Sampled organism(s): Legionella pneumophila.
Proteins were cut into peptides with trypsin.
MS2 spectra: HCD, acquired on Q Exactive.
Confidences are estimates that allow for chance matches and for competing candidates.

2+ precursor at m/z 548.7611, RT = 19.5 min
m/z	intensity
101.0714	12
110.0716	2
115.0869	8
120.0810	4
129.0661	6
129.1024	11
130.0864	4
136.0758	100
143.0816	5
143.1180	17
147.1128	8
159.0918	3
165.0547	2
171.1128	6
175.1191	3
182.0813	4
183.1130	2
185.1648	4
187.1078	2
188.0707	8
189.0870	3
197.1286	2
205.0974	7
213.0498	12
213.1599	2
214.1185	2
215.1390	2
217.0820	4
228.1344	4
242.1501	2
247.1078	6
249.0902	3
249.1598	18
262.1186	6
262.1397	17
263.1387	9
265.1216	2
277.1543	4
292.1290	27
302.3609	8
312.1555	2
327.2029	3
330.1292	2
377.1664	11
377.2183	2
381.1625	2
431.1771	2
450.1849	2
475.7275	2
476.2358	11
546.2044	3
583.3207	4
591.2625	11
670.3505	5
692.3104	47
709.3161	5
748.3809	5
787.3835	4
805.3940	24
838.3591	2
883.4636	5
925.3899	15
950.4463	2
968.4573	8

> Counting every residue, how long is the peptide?
The peptide has 10 residues.

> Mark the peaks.
147.1128  y1 +K
262.1397  y2 +D
377.1664  y3 +D
476.2358  y4 +V
591.2625  y5 +D
692.3104  y6 +T
805.3940  y7 +L
968.4573  y8 +Y
129.0661  b2 +GA
292.1290  b3 +Y
129.1024  y1-H2O
130.0864  y1-NH3
787.3835  y7-H2O
950.4463  y8-H2O
475.7275  y8-H2O 2+
101.0714  a2
189.0870  int(TD-CO)
197.1286  int(LT-H2O)
215.1390  int(LT)
217.0820  int(TD)
249.1598  int(YL-CO)
277.1543  int(YL)
330.1292  int(DVD)
431.1771  int(TDVD)
136.0758  Y immonium

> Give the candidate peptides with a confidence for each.
GAYLTDVDDK
Chance of being right: 99%
Not ruled out: none in contention

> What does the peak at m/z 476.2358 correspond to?
The m/z 476.2358 peak is y4, meaning the last 4 residues (VDDK), charge 1+.